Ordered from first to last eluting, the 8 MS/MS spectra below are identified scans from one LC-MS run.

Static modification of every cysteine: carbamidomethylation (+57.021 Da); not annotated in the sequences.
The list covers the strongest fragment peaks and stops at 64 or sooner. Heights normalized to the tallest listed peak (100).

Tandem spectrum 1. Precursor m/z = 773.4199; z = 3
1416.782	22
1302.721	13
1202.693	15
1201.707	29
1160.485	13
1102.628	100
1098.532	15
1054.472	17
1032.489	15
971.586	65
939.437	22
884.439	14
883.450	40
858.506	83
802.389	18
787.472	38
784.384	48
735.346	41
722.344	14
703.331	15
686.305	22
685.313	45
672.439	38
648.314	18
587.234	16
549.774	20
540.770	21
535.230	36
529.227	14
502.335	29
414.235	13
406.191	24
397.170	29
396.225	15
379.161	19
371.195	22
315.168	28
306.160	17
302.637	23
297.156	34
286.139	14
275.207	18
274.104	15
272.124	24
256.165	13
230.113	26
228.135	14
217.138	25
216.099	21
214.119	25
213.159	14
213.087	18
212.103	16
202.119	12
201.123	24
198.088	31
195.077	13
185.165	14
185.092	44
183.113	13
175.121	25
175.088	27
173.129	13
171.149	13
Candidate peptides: {"QTTTDGVVVNTVMIADAVNLKK selected as M+1": "very high, 99%"}
Identified fragments:
1416.782	22 y13
1302.721	13 n/a
1202.693	15 n/a
1201.707	29 y11
1160.485	13 n/a
1102.628	100 y10
1098.532	15 b11-18
1054.472	17 n/a
1032.489	15 n/a
971.586	65 y9
939.437	22 n/a
884.439	14 b9-17
883.450	40 b9-18
858.506	83 y8
802.389	18 b8
787.472	38 y7
784.384	48 b8-18
735.346	41 n/a
722.344	14 n/a
703.331	15 b7
686.305	22 b7-17
685.313	45 b7-18
672.439	38 y6
648.314	18 n/a
587.234	16 b6-17
549.774	20 n/a
540.770	21 n/a
535.230	36 n/a
529.227	14 b5-18
502.335	29 y4
414.235	13 internal-VVNT
406.191	24 n/a
397.170	29 n/a
396.225	15 n/a
379.161	19 n/a
371.195	22 internal-DGVV
315.168	28 internal-VNT
306.160	17 n/a
302.637	23 n/a
297.156	34 internal-VNT-18
286.139	14 internal-DAV
275.207	18 y2
274.104	15 internal-TDG
272.124	24 internal-DGV
256.165	13 internal-GVV
230.113	26 b2
228.135	14 internal-NL
217.138	25 n/a
216.099	21 internal-NT
214.119	25 internal-VN
213.159	14 n/a
213.087	18 b2-17
212.103	16 b2-18
202.119	12 a2
201.123	24 internal-TV
198.088	31 internal-NT-18
195.077	13 n/a
185.165	14 n/a
185.092	44 n/a
183.113	13 internal-TV-18
175.121	25 n/a
175.088	27 n/a
173.129	13 internal-TV-28
171.149	13 n/a

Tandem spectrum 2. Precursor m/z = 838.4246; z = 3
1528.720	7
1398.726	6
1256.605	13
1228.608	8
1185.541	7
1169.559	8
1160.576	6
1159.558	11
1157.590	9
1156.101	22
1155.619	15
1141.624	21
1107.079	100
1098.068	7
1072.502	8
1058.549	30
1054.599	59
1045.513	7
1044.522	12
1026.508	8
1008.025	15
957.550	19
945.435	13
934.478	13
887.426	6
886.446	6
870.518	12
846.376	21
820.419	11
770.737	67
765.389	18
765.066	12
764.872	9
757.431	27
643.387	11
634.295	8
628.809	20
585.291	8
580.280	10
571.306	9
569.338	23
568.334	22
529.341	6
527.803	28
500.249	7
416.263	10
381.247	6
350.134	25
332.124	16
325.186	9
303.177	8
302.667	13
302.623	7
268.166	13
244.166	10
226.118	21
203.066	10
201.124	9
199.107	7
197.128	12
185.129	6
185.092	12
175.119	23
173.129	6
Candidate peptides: {"SDPPTFSRPEAWSPSLNNLLQR selected as M+1": "very high, 99%"}
Identified fragments:
1528.720	7 n/a
1398.726	6 y12
1256.605	13 n/a
1228.608	8 n/a
1185.541	7 b11
1169.559	8 b21^2
1160.576	6 b21-18^2
1159.558	11 n/a
1157.590	9 n/a
1156.101	22 n/a
1155.619	15 y20^2
1141.624	21 y10
1107.079	100 y19^2
1098.068	7 y19-18^2
1072.502	8 n/a
1058.549	30 y18^2
1054.599	59 y9
1045.513	7 n/a
1044.522	12 n/a
1026.508	8 n/a
1008.025	15 y17^2
957.550	19 y8
945.435	13 n/a
934.478	13 y16^2
887.426	6 n/a
886.446	6 n/a
870.518	12 y7
846.376	21 n/a
820.419	11 n/a
770.737	67 y20^3
765.389	18 n/a
765.066	12 n/a
764.872	9 n/a
757.431	27 y6
643.387	11 y5
634.295	8 n/a
628.809	20 n/a
585.291	8 n/a
580.280	10 n/a
571.306	9 n/a
569.338	23 n/a
568.334	22 n/a
529.341	6 y4
527.803	28 y9^2
500.249	7 n/a
416.263	10 y3
381.247	6 n/a
350.134	25 n/a
332.124	16 n/a
325.186	9 n/a
303.177	8 y2
302.667	13 n/a
302.623	7 n/a
268.166	13 n/a
244.166	10 n/a
226.118	21 n/a
203.066	10 b2
201.124	9 internal-SL
199.107	7 internal-PT
197.128	12 n/a
185.129	6 n/a
185.092	12 internal-SP
175.119	23 y1
173.129	6 internal-SL-28

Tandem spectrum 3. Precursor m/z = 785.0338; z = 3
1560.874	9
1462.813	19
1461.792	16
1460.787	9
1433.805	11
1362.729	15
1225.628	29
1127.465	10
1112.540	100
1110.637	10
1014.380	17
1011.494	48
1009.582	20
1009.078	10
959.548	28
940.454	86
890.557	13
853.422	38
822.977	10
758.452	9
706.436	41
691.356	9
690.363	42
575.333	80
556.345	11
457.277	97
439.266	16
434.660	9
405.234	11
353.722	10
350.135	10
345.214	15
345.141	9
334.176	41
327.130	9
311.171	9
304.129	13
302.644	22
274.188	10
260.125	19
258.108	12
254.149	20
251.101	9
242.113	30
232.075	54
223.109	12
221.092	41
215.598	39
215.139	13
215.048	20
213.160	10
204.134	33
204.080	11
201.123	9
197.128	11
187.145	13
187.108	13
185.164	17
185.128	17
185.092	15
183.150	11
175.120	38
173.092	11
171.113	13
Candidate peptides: {"ACYSSTSEQLITASYDGLMVR selected as M+1": "very high, 99%"}
Identified fragments:
1560.874	9 n/a
1462.813	19 n/a
1461.792	16 n/a
1460.787	9 n/a
1433.805	11 n/a
1362.729	15 n/a
1225.628	29 y11
1127.465	10 b10
1112.540	100 y10
1110.637	10 n/a
1014.380	17 b9
1011.494	48 y9
1009.582	20 n/a
1009.078	10 n/a
959.548	28 n/a
940.454	86 y8
890.557	13 n/a
853.422	38 y7
822.977	10 n/a
758.452	9 n/a
706.436	41 n/a
691.356	9 n/a
690.363	42 y6
575.333	80 y5
556.345	11 n/a
457.277	97 n/a
439.266	16 n/a
434.660	9 n/a
405.234	11 y3
353.722	10 n/a
350.135	10 n/a
345.214	15 n/a
345.141	9 internal-SEQ
334.176	41 n/a
327.130	9 internal-SEQ-18
311.171	9 n/a
304.129	13 n/a
302.644	22 n/a
274.188	10 y2
260.125	19 internal-TAS
258.108	12 n/a
254.149	20 n/a
251.101	9 n/a
242.113	30 internal-TAS-18
232.075	54 b2
223.109	12 n/a
221.092	41 n/a
215.598	39 n/a
215.139	13 n/a
215.048	20 n/a
213.160	10 n/a
204.134	33 n/a
204.080	11 a2
201.123	9 n/a
197.128	11 n/a
187.145	13 n/a
187.108	13 n/a
185.164	17 n/a
185.128	17 n/a
185.092	15 n/a
183.150	11 n/a
175.120	38 y1
173.092	11 n/a
171.113	13 n/a

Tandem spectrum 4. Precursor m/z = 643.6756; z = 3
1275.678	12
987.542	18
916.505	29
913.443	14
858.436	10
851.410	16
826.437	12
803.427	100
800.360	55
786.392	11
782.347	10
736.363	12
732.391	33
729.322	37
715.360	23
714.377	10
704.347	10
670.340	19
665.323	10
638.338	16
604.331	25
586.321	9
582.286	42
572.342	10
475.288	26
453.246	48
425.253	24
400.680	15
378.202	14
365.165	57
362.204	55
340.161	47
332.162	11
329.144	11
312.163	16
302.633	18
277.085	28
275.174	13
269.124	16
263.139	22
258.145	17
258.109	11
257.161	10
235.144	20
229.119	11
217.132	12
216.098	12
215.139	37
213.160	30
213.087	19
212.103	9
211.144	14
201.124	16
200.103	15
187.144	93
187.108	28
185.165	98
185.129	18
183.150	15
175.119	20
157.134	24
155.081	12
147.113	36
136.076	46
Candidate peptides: {"LVPGGGALEM[Oxidation]ALAQELSQK selected as M+1": "very high, 99%"}
Identified fragments:
1275.678	12 n/a
987.542	18 y9
916.505	29 y8
913.443	14 n/a
858.436	10 y17^2
851.410	16 n/a
826.437	12 y17-64^2
803.427	100 y7
800.360	55 n/a
786.392	11 y7-17
782.347	10 n/a
736.363	12 n/a
732.391	33 y6
729.322	37 n/a
715.360	23 y6-17
714.377	10 y6-18
704.347	10 n/a
670.340	19 n/a
665.323	10 n/a
638.338	16 n/a
604.331	25 y5
586.321	9 y5-18
582.286	42 n/a
572.342	10 n/a
475.288	26 y4
453.246	48 internal-PGGGAL
425.253	24 n/a
400.680	15 n/a
378.202	14 n/a
365.165	57 n/a
362.204	55 y3
340.161	47 internal-PGGGA
332.162	11 internal-M[Oxidation]AL
329.144	11 internal-AQE
312.163	16 n/a
302.633	18 n/a
277.085	28 n/a
275.174	13 y2
269.124	16 internal-PGGG
263.139	22 n/a
258.145	17 y2-17
258.109	11 n/a
257.161	10 y2-18
235.144	20 n/a
229.119	11 n/a
217.132	12 n/a
216.098	12 n/a
215.139	37 n/a
213.160	30 b2
213.087	19 n/a
212.103	9 internal-PGG
211.144	14 n/a
201.124	16 n/a
200.103	15 n/a
187.144	93 n/a
187.108	28 n/a
185.165	98 a2
185.129	18 n/a
183.150	15 n/a
175.119	20 n/a
157.134	24 n/a
155.081	12 n/a
147.113	36 y1
136.076	46 n/a

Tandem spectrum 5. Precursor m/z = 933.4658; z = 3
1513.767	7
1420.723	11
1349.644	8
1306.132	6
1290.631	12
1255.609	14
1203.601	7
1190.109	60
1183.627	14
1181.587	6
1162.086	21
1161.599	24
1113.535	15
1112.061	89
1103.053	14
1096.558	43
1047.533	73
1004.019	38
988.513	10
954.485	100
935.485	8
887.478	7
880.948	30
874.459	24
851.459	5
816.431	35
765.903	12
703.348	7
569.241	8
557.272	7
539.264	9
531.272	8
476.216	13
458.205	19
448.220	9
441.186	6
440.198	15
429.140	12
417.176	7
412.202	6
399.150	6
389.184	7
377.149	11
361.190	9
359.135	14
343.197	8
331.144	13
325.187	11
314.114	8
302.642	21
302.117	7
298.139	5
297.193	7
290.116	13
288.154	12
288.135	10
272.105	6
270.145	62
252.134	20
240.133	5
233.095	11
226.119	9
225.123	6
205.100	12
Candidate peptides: {"VSTMGVESVFETGCIGLRPVFGPMAR selected as M+1": "very high, 99%"}
Identified fragments:
1513.767	7 y14-17
1420.723	11 n/a
1349.644	8 y25^2
1306.132	6 y24^2
1290.631	12 n/a
1255.609	14 y23^2
1203.601	7 n/a
1190.109	60 y22^2
1183.627	14 y11-17
1181.587	6 y22-17^2
1162.086	21 n/a
1161.599	24 y21^2
1113.535	15 n/a
1112.061	89 y20^2
1103.053	14 y20-18^2
1096.558	43 n/a
1047.533	73 y19^2
1004.019	38 y18^2
988.513	10 n/a
954.485	100 y17^2
935.485	8 n/a
887.478	7 n/a
880.948	30 y16^2
874.459	24 y8
851.459	5 n/a
816.431	35 y15^2
765.903	12 y14^2
703.348	7 n/a
569.241	8 n/a
557.272	7 b6-18
539.264	9 n/a
531.272	8 y5
476.216	13 b5
458.205	19 b5-18
448.220	9 a5
441.186	6 n/a
440.198	15 n/a
429.140	12 n/a
417.176	7 internal-MGVE
412.202	6 n/a
399.150	6 n/a
389.184	7 internal-TMGV
377.149	11 internal-STMG
361.190	9 n/a
359.135	14 n/a
343.197	8 n/a
331.144	13 internal-GCI
325.187	11 n/a
314.114	8 n/a
302.642	21 n/a
302.117	7 n/a
298.139	5 n/a
297.193	7 n/a
290.116	13 internal-TMG
288.154	12 b3
288.135	10 internal-MGV
272.105	6 internal-TMG-18
270.145	62 b3-18
252.134	20 n/a
240.133	5 n/a
233.095	11 internal-TM
226.119	9 n/a
225.123	6 n/a
205.100	12 internal-TM-28

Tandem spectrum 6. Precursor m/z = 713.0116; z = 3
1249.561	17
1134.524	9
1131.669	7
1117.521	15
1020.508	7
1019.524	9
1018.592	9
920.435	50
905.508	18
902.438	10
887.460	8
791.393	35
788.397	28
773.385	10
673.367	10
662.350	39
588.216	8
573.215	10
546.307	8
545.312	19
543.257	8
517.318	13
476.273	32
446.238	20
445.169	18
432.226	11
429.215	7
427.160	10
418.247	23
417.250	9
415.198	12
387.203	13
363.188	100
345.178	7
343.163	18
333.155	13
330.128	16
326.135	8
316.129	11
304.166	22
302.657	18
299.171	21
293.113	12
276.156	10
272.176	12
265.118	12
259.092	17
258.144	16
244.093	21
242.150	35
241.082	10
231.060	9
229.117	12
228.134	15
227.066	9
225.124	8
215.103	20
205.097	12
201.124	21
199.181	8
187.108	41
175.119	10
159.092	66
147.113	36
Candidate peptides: {"LQGFVQDVDDVEEWISEK selected as M+1": "very high, 99%"}
Identified fragments:
1249.561	17 y10
1134.524	9 y9
1131.669	7 n/a
1117.521	15 b10
1020.508	7 n/a
1019.524	9 n/a
1018.592	9 n/a
920.435	50 y7
905.508	18 n/a
902.438	10 n/a
887.460	8 b8
791.393	35 y6
788.397	28 b7
773.385	10 y6-18
673.367	10 b6
662.350	39 y5
588.216	8 n/a
573.215	10 n/a
546.307	8 n/a
545.312	19 b5
543.257	8 n/a
517.318	13 n/a
476.273	32 y4
446.238	20 b4
445.169	18 internal-EEW
432.226	11 internal-QGFV
429.215	7 b4-17
427.160	10 internal-EEW-18
418.247	23 a4
417.250	9 n/a
415.198	12 n/a
387.203	13 internal-WIS
363.188	100 y3
345.178	7 y3-18
343.163	18 internal-VQD
333.155	13 internal-QGF
330.128	16 internal-DVD
326.135	8 n/a
316.129	11 internal-EW
304.166	22 internal-GFV
302.657	18 n/a
299.171	21 b3
293.113	12 n/a
276.156	10 y2
272.176	12 n/a
265.118	12 n/a
259.092	17 internal-EE
258.144	16 y2-18
244.093	21 internal-QD
242.150	35 b2
241.082	10 internal-EE-18
231.060	9 internal-DD
229.117	12 internal-VE
228.134	15 internal-VQ
227.066	9 n/a
225.124	8 b2-17
215.103	20 internal-DV
205.097	12 internal-GF
201.124	21 internal-IS
199.181	8 n/a
187.108	41 internal-DV-28
175.119	10 n/a
159.092	66 imm W
147.113	36 y1

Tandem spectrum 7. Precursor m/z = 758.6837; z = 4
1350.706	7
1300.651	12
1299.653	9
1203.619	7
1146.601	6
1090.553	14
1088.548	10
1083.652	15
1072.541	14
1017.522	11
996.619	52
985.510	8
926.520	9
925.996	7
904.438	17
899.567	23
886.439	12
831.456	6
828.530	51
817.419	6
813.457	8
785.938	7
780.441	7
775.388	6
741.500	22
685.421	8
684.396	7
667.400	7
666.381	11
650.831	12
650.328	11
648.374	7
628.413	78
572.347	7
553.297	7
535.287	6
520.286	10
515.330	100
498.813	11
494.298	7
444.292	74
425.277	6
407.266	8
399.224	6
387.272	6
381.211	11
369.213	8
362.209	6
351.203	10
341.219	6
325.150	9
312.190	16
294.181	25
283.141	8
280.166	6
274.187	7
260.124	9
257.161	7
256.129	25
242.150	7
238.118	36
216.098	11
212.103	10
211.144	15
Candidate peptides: {"TASPLTIFLPVVHSPEASVSPASLLAGLVR selected as M+2": "high, 90%"}
Identified fragments:
1350.706	7 n/a
1300.651	12 n/a
1299.653	9 n/a
1203.619	7 n/a
1146.601	6 n/a
1090.553	14 n/a
1088.548	10 n/a
1083.652	15 y11
1072.541	14 n/a
1017.522	11 n/a
996.619	52 y10
985.510	8 n/a
926.520	9 n/a
925.996	7 n/a
904.438	17 n/a
899.567	23 y9
886.439	12 n/a
831.456	6 b8
828.530	51 y8
817.419	6 n/a
813.457	8 b8-18
785.938	7 n/a
780.441	7 n/a
775.388	6 n/a
741.500	22 y7
685.421	8 n/a
684.396	7 b7
667.400	7 n/a
666.381	11 b7-18
650.831	12 n/a
650.328	11 n/a
648.374	7 n/a
628.413	78 y6
572.347	7 internal-PLTIF
553.297	7 b6-18
535.287	6 n/a
520.286	10 internal-PVVHS
515.330	100 y5
498.813	11 y10^2
494.298	7 n/a
444.292	74 y4
425.277	6 internal-PLTI
407.266	8 n/a
399.224	6 internal-SPLT
387.272	6 y3
381.211	11 n/a
369.213	8 internal-ASPL
362.209	6 internal-TIF
351.203	10 n/a
341.219	6 internal-AGLV
325.150	9 n/a
312.190	16 internal-PLT
294.181	25 internal-PLT-18
283.141	8 n/a
280.166	6 n/a
274.187	7 y2
260.124	9 b3
257.161	7 y2-17
256.129	25 internal-ASP
242.150	7 internal-LAG
238.118	36 internal-ASP-18
216.098	11 n/a
212.103	10 n/a
211.144	15 internal-PL

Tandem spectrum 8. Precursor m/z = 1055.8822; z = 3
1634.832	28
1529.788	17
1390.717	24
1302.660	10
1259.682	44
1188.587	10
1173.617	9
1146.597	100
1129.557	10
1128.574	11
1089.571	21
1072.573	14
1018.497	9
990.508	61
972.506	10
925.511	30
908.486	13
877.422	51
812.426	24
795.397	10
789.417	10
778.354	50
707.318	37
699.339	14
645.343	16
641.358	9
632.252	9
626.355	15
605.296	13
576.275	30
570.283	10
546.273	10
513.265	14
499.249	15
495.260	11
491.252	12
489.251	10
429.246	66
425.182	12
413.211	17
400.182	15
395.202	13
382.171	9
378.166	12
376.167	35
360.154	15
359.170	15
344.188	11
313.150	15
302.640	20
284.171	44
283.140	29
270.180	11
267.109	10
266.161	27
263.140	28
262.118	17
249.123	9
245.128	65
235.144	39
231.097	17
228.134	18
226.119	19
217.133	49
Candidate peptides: {"GNKPTNSIIFTELNPFMLGVIVAMYEHK selected as M+2": "very high, 98%"}
Identified fragments:
1634.832	28 y14
1529.788	17 b14
1390.717	24 y12
1302.660	10 b12
1259.682	44 y11
1188.587	10 n/a
1173.617	9 b11
1146.597	100 y10
1129.557	10 y10-17
1128.574	11 y10-18
1089.571	21 y9
1072.573	14 b10
1018.497	9 n/a
990.508	61 y8
972.506	10 y8-18
925.511	30 b9
908.486	13 b9-17
877.422	51 y7
812.426	24 b8
795.397	10 b8-17
789.417	10 n/a
778.354	50 y6
707.318	37 y5
699.339	14 b7
645.343	16 internal-PFMLGV
641.358	9 n/a
632.252	9 n/a
626.355	15 n/a
605.296	13 n/a
576.275	30 y4
570.283	10 n/a
546.273	10 internal-PFMLG
513.265	14 internal-PTNSI
499.249	15 n/a
495.260	11 n/a
491.252	12 n/a
489.251	10 internal-PFML
429.246	66 n/a
425.182	12 n/a
413.211	17 y3
400.182	15 internal-PTNS
395.202	13 y3-18
382.171	9 n/a
378.166	12 internal-FTE
376.167	35 internal-PFM
360.154	15 internal-FTE-18
359.170	15 internal-NPF
344.188	11 n/a
313.150	15 internal-PTN
302.640	20 n/a
284.171	44 y2
283.140	29 b3-17
270.180	11 internal-LGV
267.109	10 internal-EH
266.161	27 y2-18
263.140	28 n/a
262.118	17 n/a
249.123	9 internal-FT
245.128	65 internal-PF
235.144	39 n/a
231.097	17 internal-TE
228.134	18 internal-LN
226.119	19 n/a
217.133	49 internal-PF-28

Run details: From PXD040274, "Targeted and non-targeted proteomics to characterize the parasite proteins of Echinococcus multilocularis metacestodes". The sample analysed here came from Echinococcus multilocularis. Protein digestion was performed with trypsin. How were the ions fragmented? By HCD.